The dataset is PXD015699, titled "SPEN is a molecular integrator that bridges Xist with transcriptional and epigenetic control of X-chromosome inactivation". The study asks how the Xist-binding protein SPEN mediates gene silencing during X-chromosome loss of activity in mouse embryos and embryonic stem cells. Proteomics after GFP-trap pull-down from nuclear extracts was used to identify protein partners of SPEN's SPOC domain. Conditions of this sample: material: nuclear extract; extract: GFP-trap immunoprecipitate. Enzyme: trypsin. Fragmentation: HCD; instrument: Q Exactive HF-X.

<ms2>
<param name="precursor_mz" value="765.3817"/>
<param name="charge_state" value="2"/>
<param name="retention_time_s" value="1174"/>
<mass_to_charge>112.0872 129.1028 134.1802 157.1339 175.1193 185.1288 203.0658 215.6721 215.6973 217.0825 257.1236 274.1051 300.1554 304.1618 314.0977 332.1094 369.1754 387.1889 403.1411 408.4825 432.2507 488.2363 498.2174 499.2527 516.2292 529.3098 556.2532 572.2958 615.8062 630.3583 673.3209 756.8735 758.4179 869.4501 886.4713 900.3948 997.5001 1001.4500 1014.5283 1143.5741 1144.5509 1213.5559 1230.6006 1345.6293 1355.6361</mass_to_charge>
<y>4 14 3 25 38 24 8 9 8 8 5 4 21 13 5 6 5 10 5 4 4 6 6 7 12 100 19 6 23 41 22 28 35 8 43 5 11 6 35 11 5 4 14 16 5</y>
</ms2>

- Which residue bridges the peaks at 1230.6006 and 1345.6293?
  For a gap of 115.0287, the match is aspartate (D), with residue mass 115.0269.

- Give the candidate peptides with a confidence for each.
  LADSEQQQTPKER (99%)

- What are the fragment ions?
  imm. R-NH3: 112.0872
a2+: 157.1339
y1+: 175.1193
b2+: 185.1288
internal DS: 203.0658
internal SE: 217.0825
internal QQ: 257.1236
internal ADS: 274.1051
b3+: 300.1554
y2+: 304.1618
internal DSE-H2O: 314.0977
internal DSE: 332.1094
b4-H2O+: 369.1754
b4+: 387.1889
y3+: 432.2507
a5+: 488.2363
b5-H2O+: 498.2174
y8-NH3++: 499.2527
b5+: 516.2292
y4+: 529.3098
y9++: 572.2958
y10++: 615.8062
y5+: 630.3583
y11++: 673.3209
parent-NH3++: 756.8735
y6+: 758.4179
y7-NH3+: 869.4501
y7+: 886.4713
b8+: 900.3948
y8-NH3+: 997.5001
b9+: 1001.4500
y8+: 1014.5283
y9+: 1143.5741
y10+: 1230.6006
y11+: 1345.6293
b12+: 1355.6361

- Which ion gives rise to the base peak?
  m/z 529.3098 is identified as y4+, representing the last 4 residues (PKER), charge 1+.